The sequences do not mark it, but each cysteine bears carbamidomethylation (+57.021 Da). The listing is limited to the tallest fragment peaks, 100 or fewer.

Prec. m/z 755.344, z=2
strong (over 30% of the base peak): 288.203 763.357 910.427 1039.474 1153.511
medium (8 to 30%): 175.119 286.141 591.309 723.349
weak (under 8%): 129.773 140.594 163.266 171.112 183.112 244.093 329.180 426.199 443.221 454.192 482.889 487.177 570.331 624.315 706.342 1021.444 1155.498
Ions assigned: 175.119 is y1, 288.203 is y2, 591.309 is y5, 706.342 is y6, 763.357 is y7, 910.427 is y8, 1039.474 is y9, 1153.511 is y10, 171.112 is b2, 286.141 is b3, 454.192 is b5-NH3, 244.093 is internal-NE
Top candidate: LGDANEFGDTSDIR
Reliability: very high, 99%
PTMs: none
Formula: C62H96N18O26
Calculated monoisotopic mass: 1508.6743 Da
Share of listed intensity explained: 83%
Backbone bonds with an ion: 10 of 13
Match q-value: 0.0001
From protein: Uncharacterized protein LOC113506802 (LOC113506802, A0A7E5WZ36)
Residues: 18-31

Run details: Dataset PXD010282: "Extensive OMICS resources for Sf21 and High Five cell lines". Organisms in this study: Spodoptera frugiperda and Trichoplusia ni. The sample: strain: High Five; material: cells; extract: tryptic peptides, high pH reversed-phase prefractionated; method: MaxQuant Andromeda peak list, HCD FTMS. Protease: trypsin. Fragments with a clear isotope pattern were recalculated as singly charged ions.